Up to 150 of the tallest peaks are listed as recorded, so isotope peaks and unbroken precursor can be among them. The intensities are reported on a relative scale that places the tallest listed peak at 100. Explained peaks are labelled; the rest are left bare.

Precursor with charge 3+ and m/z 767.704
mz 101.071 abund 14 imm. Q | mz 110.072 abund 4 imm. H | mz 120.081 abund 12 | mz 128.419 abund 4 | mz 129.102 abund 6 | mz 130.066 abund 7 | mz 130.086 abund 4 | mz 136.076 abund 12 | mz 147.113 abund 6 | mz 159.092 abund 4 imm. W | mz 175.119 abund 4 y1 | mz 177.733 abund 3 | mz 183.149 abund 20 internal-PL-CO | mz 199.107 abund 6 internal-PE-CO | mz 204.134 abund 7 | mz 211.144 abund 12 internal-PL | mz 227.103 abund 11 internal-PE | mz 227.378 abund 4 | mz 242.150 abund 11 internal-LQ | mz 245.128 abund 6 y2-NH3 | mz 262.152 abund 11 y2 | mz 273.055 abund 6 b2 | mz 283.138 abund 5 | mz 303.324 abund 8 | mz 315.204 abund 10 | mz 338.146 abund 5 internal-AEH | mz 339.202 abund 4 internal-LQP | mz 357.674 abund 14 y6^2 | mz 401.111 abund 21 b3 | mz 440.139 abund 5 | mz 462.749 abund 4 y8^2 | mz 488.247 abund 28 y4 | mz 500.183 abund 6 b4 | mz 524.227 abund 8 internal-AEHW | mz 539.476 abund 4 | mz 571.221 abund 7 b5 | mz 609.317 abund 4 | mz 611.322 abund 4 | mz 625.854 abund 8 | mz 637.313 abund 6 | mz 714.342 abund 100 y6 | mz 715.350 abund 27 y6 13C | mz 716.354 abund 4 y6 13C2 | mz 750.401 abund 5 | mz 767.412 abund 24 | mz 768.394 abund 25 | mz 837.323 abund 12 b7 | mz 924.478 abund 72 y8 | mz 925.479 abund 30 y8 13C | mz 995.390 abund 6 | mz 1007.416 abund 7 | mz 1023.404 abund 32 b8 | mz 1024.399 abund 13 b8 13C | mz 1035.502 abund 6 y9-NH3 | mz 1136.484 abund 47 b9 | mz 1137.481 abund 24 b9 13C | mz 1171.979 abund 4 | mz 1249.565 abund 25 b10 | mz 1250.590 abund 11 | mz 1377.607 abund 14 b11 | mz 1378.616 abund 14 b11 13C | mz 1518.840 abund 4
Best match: C(pyrocam)EQVAEHWLLQPLPEPESR
Confidence in the match: likely
Precursor neutral mass: 2300.090 Da

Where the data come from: Digestion: trypsin. The data were collected using HCD fragmentation.